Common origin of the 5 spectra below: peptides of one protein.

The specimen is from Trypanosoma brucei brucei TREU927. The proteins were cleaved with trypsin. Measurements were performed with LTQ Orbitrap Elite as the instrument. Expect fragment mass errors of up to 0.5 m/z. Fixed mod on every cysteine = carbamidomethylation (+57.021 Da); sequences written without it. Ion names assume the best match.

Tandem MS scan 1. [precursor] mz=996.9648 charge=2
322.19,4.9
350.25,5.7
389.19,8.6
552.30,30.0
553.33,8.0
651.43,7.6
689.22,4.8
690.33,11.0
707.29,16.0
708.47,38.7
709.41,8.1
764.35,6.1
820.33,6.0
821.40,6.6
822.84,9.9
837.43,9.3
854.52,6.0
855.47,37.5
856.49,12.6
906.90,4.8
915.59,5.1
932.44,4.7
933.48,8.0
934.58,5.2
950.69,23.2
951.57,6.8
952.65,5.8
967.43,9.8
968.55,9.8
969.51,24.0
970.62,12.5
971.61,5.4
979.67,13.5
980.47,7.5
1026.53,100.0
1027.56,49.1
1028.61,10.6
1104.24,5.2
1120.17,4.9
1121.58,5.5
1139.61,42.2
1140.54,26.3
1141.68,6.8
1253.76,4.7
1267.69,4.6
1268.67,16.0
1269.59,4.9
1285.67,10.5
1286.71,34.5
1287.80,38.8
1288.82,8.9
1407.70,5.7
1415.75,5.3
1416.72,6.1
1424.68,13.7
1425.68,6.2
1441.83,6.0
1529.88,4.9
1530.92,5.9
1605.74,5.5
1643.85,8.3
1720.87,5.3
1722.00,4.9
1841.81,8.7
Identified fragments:
| m/z | ion |
|---|---|
| 322.19 | a2 |
| 350.25 | b2 |
| 389.19 | y3 |
| 552.30 | y4 |
| 553.33 | y4 iso1 |
| 651.43 | y5 |
| 689.22 | b5-H2O |
| 690.33 | b5-NH3 |
| 707.29 | b5 |
| 708.47 | y6 |
| 709.41 | y6 iso1 |
| 822.84 | y14++ |
| 837.43 | b6-NH3 or y7-H2O |
| 854.52 | b6 |
| 855.47 | y7 |
| 856.49 | y7 iso1 |
| 915.59 | y15++ |
| 967.43 | b7 |
| 969.51 | y8 |
| 970.62 | y8 iso1 |
| 1026.53 | y9 |
| 1027.56 | y9 iso1 |
| 1139.61 | y10 |
| 1140.54 | y10 iso1 |
| 1267.69 | b10-H2O |
| 1268.67 | y11-H2O |
| 1285.67 | b10 |
| 1286.71 | y11 |
| 1415.75 | y12 |
| 1424.68 | b12-NH3 |
| 1425.68 | b12-NH3 iso1 |
| 1441.83 | b12 |
| 1529.88 | y13 |
| 1643.85 | y14 |
Best hit: YWNNEFLGNFGVYDVR 0.99

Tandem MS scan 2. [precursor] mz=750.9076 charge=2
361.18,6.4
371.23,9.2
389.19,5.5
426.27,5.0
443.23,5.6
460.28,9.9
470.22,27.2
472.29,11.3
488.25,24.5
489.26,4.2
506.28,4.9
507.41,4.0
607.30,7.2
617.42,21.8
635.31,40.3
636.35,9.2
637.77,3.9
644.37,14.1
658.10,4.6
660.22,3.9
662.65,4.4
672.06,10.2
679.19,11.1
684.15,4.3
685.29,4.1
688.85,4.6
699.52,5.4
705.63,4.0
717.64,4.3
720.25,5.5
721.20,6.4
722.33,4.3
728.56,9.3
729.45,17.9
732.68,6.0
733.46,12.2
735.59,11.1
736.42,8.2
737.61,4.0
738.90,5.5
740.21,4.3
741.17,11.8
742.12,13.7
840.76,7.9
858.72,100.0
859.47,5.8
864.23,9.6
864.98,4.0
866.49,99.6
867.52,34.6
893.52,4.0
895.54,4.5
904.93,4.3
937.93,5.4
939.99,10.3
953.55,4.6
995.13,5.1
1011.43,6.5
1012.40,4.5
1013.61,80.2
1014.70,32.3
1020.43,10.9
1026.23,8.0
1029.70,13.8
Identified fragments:
| m/z | ion |
|---|---|
| 361.18 | a4 |
| 371.23 | b4-H2O |
| 389.19 | b4 |
| 460.28 | a5 |
| 470.22 | b5-H2O |
| 472.29 | y4 |
| 488.25 | b5 |
| 489.26 | b5 iso1 |
| 607.30 | a6 |
| 617.42 | b6-H2O |
| 635.31 | b6 |
| 636.35 | b6 iso1 |
| 742.12 | precursor-H2O++ |
| 866.49 | y8 |
| 867.52 | y8 iso1 |
| 1011.43 | b10-H2O |
| 1012.40 | b10-H2O iso1 |
| 1013.61 | y9 |
| 1014.70 | y9 iso1 |
Best hit: SGPFVFPPSLPEVK 0.99

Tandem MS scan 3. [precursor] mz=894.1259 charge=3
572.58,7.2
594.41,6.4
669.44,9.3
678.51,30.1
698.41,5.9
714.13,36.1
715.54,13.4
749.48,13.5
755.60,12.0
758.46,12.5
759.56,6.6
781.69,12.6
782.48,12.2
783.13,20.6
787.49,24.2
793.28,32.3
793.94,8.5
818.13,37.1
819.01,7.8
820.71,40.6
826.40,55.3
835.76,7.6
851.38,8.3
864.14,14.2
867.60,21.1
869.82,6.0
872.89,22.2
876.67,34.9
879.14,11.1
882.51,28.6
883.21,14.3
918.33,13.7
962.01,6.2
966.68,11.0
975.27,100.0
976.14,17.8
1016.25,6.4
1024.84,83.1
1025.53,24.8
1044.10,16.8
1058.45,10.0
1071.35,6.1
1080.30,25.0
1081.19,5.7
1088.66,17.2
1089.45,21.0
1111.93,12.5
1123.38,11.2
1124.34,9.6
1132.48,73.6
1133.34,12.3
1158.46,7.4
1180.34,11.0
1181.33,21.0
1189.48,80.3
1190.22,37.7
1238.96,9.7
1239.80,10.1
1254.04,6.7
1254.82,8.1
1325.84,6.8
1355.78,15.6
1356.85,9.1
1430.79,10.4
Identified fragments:
| m/z | ion |
|---|---|
| 678.51 | y10++ |
| 714.13 | y11++ |
| 755.60 | b15++ |
| 758.46 | y5 |
| 759.56 | y5 iso1 |
| 793.28 | y20+++ |
| 818.13 | y13++ |
| 826.40 | y21+++ |
| 867.60 | y14++ |
| 918.33 | y15++ |
| 962.01 | b18++ |
| 975.27 | y16++ |
| 1024.84 | y17++ |
| 1058.45 | y7 |
| 1088.66 | y18++ |
| 1111.93 | b20++ |
| 1132.48 | y19++ |
| 1189.48 | y20++ |
| 1238.96 | y21++ |
| 1254.04 | b22++ |
| 1254.82 | b12 |
| 1325.84 | b13 |
| 1355.78 | y10 |
| 1356.85 | y10 iso1 |
Best hit: GFVNSQVNTVAHAPSLYHWLFHR 0.99

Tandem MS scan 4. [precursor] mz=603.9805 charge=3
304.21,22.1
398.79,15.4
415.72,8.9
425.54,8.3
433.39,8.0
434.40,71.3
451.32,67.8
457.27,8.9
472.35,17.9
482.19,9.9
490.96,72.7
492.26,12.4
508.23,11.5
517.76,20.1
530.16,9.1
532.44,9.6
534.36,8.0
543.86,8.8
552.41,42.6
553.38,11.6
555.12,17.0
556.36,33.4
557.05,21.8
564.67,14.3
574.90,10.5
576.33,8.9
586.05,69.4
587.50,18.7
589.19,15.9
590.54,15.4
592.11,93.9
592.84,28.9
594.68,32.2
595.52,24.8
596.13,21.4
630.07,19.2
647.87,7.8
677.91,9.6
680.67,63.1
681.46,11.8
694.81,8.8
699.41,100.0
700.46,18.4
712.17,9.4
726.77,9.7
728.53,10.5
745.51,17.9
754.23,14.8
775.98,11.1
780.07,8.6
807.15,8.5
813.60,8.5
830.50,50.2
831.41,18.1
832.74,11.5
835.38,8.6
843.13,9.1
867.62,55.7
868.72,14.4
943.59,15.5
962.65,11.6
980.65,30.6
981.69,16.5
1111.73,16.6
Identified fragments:
| m/z | ion |
|---|---|
| 304.21 | y2 |
| 398.79 | b7++ |
| 434.40 | b8++ |
| 451.32 | y3 |
| 472.35 | y7++ |
| 490.96 | b9++ |
| 534.36 | y4-H2O |
| 552.41 | y4 |
| 553.38 | y4 iso1 |
| 556.36 | b10++ |
| 564.67 | y9++ |
| 630.07 | b11++ |
| 680.67 | b12++ |
| 699.41 | y5 |
| 700.46 | y5 iso1 |
| 754.23 | b13++ |
| 830.50 | y6 |
| 831.41 | y6 iso1 |
| 867.62 | b8 |
| 868.72 | b8 iso1 |
| 943.59 | y7 |
| 962.65 | b9-H2O |
| 980.65 | b9 |
| 981.69 | b9 iso1 |
| 1111.73 | b10 |
Best hit: QLSPQELALMFTFER 0.99

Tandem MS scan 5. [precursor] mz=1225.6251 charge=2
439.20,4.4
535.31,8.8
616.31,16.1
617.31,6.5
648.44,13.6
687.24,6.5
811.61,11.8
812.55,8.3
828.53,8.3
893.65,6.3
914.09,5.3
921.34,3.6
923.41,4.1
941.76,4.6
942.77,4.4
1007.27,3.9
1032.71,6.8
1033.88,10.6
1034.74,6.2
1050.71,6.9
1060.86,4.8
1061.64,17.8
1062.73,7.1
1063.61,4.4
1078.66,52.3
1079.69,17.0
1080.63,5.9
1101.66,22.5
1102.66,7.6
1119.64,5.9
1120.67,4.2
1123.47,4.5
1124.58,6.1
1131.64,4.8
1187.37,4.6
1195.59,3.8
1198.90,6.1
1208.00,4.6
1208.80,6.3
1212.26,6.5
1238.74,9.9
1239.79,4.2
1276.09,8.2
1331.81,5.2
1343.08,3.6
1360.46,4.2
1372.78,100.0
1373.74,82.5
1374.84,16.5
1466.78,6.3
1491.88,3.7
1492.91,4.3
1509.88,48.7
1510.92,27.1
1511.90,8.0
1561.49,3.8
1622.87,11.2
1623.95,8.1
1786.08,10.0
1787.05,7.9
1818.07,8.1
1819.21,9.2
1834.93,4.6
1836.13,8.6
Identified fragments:
| m/z | ion |
|---|---|
| 439.20 | b3 |
| 535.31 | b4-NH3 |
| 616.31 | y5 |
| 617.31 | y5 iso1 |
| 648.44 | b5-NH3 |
| 811.61 | b6-NH3 |
| 828.53 | b6 |
| 893.65 | y16++ |
| 923.41 | b7-H2O |
| 1032.71 | y9 |
| 1050.71 | a8 |
| 1061.64 | b8-NH3 |
| 1062.73 | b8-NH3 iso1 |
| 1078.66 | b8 |
| 1079.69 | b8 iso1 |
| 1101.66 | y10-H2O |
| 1119.64 | y10 |
| 1120.67 | y10 iso1 |
| 1331.81 | b11 |
| 1372.78 | y13 |
| 1373.74 | y13 iso1 |
| 1491.88 | y14-H2O |
| 1492.91 | y14-NH3 |
| 1509.88 | y14 |
| 1510.92 | y14 iso1 |
| 1622.87 | y15 |
| 1623.95 | y15 iso1 |
| 1786.08 | y16 |
| 1787.05 | y16 iso1 |
| 1818.07 | b16-NH3 |
| 1819.21 | b16-NH3 iso1 |
| 1834.93 | b16 |
Best hit: QYFLIYLHPGVSITSDQTDPR 0.99

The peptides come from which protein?
Uncharacterized protein (Tb11.01.2620, Q383J4).

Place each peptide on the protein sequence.
GFVNSQVNTVAHAPSLYHWLFHR (60-82), QYFLIYLHPGVSITSDQTDPR (181-201), YWNNEFLGNFGVYDVR (246-261), SGPFVFPPSLPEVK (360-373), QLSPQELALMFTFER (376-390).

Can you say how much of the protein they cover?
The peptides cover 89 of the 419 residues, i.e. 21%.